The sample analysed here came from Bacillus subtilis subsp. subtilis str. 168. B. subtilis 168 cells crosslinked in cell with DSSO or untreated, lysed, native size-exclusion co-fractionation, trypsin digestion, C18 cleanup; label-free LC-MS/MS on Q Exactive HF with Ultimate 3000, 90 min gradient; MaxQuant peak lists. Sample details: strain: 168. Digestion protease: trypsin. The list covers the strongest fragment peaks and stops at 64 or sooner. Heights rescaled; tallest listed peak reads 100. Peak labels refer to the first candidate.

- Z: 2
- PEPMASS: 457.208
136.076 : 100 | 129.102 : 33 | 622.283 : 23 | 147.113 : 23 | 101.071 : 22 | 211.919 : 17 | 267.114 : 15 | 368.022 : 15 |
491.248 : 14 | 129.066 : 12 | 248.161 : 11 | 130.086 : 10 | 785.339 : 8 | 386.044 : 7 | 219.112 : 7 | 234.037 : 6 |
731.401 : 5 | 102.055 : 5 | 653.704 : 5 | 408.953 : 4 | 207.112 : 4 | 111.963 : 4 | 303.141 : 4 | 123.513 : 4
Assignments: 147.113 is y1+ +K, 248.161 is y2+ +T, 491.248 is y4+ +NE, 622.283 is y5+ +M, 785.339 is y6+ +Y, 129.066 is b2+ +GA, 129.102 is y1-H2O+, 130.086 is y1-NH3+, 101.071 is a2+, 102.055 is Imm-E, 136.076 is Imm-Y
Likeliest peptide: GAYMNETK
ID confidence: 99%
Modifications: none; Chemical formula: C38H60N10O14S; Calculated monoisotopic mass: 912.4011 Da; Backbone bonds with an ion: 5 of 7; From protein: Inositol-1-monophosphatase (suhB, Q45499); Position in protein: 135-142; Protein's organism: Bacillus subtilis; Neutral mass: 912.401 Da; Stretches of unproven order: G1-A2, N5-E6